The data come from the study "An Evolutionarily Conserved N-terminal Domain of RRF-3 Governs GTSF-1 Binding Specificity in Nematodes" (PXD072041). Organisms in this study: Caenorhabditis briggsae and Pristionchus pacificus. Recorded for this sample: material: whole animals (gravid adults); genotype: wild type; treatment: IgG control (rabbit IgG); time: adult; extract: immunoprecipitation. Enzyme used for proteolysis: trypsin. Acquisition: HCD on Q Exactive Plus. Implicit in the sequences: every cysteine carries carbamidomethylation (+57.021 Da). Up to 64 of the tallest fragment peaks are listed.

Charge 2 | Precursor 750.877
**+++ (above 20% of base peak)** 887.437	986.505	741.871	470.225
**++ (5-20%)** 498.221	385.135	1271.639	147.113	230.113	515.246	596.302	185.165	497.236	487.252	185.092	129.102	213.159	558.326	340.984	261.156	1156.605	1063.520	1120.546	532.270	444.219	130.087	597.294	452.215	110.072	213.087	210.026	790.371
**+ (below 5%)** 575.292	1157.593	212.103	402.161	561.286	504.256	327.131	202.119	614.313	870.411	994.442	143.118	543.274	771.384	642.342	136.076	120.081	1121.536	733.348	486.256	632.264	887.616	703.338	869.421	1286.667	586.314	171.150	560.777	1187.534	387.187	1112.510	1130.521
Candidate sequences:
#1 QTDGIVPSQAGWNK (very strong, 99%)
Mods: none; Cleavages seen: 9 of 13; Species: Pristionchus pacificus; Measured neutral mass: 1499.739 Da; Order not fixed by the main ion series: Q1-T2, P7-Q9, G11-W12
Peak identities: 129.102 = y1-H2O | 130.087 = y1-NH3 | 147.113 = y1 | 185.092 = internal-PS | 185.165 = internal-IV-CO | 202.119 = a2 | 212.103 = b2-H2O | 213.087 = b2-NH3 | 213.159 = internal-IV | 230.113 = b2 | 261.156 = y2 | 327.131 = b3-H2O | 385.135 = b4-NH3 | 387.187 = y7-NH3++ | 402.161 = b4 | 444.219 = y8++ | 487.252 = a5 | 497.236 = b5-H2O | 498.221 = b5-NH3 | 504.256 = y4 | 515.246 = b5 | 575.292 = y5 | 596.302 = b6-H2O | 597.294 = b6-NH3 | 614.313 = b6 | 741.871 = prec-H2O++ | 869.421 = y8-H2O | 870.411 = y8-NH3 | 887.437 = y8 | 986.505 = y9 | 1156.605 = y11 | 1271.639 = y12